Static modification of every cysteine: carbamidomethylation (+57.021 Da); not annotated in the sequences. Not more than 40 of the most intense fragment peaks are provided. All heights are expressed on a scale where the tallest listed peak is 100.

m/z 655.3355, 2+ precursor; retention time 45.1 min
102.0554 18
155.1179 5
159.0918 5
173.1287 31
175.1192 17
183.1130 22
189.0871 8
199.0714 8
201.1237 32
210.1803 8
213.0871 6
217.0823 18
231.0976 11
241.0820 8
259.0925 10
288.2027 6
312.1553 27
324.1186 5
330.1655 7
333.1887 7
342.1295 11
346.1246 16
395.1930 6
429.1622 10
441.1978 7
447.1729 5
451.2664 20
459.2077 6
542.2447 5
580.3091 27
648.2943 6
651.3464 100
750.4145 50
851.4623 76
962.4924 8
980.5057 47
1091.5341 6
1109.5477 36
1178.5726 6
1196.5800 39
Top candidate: LSEETVAEYLR
Conf.: 99%
Elemental formula: C57H92N14O21; Monoisotopic mass: 1308.6561 Da; Precursor mass error: +0.2 ppm; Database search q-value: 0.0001; Protein: Aconitate hydratase B (acnB, P74582); Organism: Synechocystis sp.; Measured neutral mass: 1308.656 Da; Order not fixed by the main ion series: none
Fragment ions: 102.06: E immonium, 173.13: a2, 175.12: y1, 183.11: b2-18, 189.09: internal SE-28, 199.07: internal SE-18, 201.12: b2, 213.09: internal ET-18, 217.08: internal SE, 231.10: internal ET, 241.08: internal EE-18, 259.09: internal EE, 288.20: y2, 312.16: b3-18, 330.17: b3, 346.12: internal SEE, 441.20: b4-18, 447.17: internal SEET, 451.27: y3, 459.21: b4, 542.24: b5-18, 580.31: y4, 651.35: y5, 750.41: y6, 851.46: y7, 962.49: y8-18, 980.51: y8, 1091.53: y9-18, 1109.55: y9, 1178.57: y10-18, 1196.58: y10

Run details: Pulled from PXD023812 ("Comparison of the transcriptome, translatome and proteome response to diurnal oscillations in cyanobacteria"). This one is from Synechocystis sp. PCC 6803 substr. GT-I. Sample conditions: strain: PCC 6803 substrain GT-I; material: cells; medium: BG-11; setting: turbidostat photobioreactor, artificial day-night light regime, 7% CO2. Digestion protease: trypsin. Peptides were fragmented with HCD and the spectra were recorded on Q Exactive HF.